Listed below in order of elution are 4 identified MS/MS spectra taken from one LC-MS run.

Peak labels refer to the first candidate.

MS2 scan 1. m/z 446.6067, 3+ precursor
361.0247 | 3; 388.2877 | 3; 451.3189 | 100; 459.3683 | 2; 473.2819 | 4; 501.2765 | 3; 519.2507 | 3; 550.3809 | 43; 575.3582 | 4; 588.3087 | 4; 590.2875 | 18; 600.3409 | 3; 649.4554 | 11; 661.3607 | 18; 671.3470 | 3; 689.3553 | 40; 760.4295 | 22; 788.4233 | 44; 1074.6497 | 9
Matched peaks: [(451.32, "y(1)+"), (550.38, "y(2)+"), (649.46, "y(3)+"), (519.25, "b(5)+"), (590.29, "b(6)+"), (689.36, "b(7)+"), (788.42, "b(8)+"), (671.35, "b(7)-H2O+"), (661.36, "a(7)+"), (760.43, "a(8)+")]
Matches:
#1 TSSSRAVVVK(tmtpro) [very strong]
Protein match: Keratin, type II cytoskeletal 8 (KRT8, P05787)
Protein's organism: Homo sapiens
Neutral mass: 1336.798 Da

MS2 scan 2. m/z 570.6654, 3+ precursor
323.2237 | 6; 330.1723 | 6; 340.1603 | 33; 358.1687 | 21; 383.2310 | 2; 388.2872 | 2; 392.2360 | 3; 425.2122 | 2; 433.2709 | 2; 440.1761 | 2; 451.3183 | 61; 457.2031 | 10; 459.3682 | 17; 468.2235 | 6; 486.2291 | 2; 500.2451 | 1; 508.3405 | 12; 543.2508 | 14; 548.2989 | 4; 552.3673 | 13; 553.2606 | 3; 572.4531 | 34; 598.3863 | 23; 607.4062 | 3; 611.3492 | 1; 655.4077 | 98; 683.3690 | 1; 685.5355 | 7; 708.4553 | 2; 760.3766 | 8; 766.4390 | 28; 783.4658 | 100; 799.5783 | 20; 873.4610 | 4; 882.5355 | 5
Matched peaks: [(451.32, "y(1)+"), (508.34, "y(2)+"), (607.41, "y(3)+"), (708.46, "y(4)+"), (548.30, "b(3)+"), (760.38, "b(5)+"), (873.46, "b(6)+")]
Matches:
#1 (tmtpro)-GGEPDLQTVGK(tmtpro) via the M+1 peak [very strong]
Protein match: Nucleolar GTP-binding protein 2 (GNL2, Q13823)
Protein's organism: Homo sapiens
Neutral mass: 1708.974 Da (M+1 peak)

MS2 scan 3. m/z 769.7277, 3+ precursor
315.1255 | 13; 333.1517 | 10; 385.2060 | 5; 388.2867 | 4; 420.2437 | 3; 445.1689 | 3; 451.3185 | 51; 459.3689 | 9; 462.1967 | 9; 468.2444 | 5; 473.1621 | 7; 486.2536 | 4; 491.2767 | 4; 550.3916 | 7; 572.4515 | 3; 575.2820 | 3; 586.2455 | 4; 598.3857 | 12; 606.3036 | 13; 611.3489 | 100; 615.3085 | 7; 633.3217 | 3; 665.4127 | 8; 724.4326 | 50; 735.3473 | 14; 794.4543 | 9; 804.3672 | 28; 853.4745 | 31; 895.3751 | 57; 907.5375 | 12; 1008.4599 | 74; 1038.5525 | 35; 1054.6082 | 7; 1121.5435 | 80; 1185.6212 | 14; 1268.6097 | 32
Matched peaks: [(451.32, "y(1)+"), (611.35, "y(2)+"), (724.43, "y(3)+"), (853.47, "y(4)+"), (1038.55, "y(6)+"), (1185.62, "y(7)+"), (420.24, "b(1)+"), (491.28, "b(2)+"), (606.30, "b(3)+"), (735.35, "b(4)+"), (895.38, "b(5)+"), (1008.46, "b(6)+"), (1121.54, "b(7)+"), (1268.61, "b(8)+"), (333.15, "int(FGQ)"), (462.20, "int(FGQE)")]
Matches:
#1 (tmtpro)-DADEC(cam)LLFGQEIC(cam)K(tmtpro) via the M+1 peak [very strong]
Protein match: Latent-transforming growth factor beta-binding protein 1 (LTBP1, Q14766)
Protein's organism: Homo sapiens
Neutral mass: 2306.161 Da (M+1 peak)

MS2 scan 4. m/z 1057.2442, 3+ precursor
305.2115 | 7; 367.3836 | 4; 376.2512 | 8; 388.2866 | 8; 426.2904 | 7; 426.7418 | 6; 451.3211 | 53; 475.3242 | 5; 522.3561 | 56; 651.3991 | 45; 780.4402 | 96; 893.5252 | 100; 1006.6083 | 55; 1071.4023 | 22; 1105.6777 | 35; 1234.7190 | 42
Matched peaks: [(451.32, "y(1)+"), (522.36, "y(2)+"), (651.40, "y(3)+"), (780.44, "y(4)+"), (893.53, "y(5)+"), (1006.61, "y(6)+"), (1105.68, "y(7)+"), (1234.72, "y(8)+"), (376.25, "b(1)+"), (475.32, "b(2)+"), (305.21, "tag ion")]
Matches:
#1 (tmtpro)-AVQSRLTGEEVNSC(cam)VEVLLEEAK(tmtpro) via the M+1 peak [strong]
Protein match: Cysteine--tRNA ligase, cytoplasmic (CARS1, P49589)
Protein's organism: Homo sapiens
Neutral mass: 3168.711 Da (M+1 peak)

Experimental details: Species sampled: Homo sapiens. Protein cleavage by trypsin. Instrument = Q Exactive.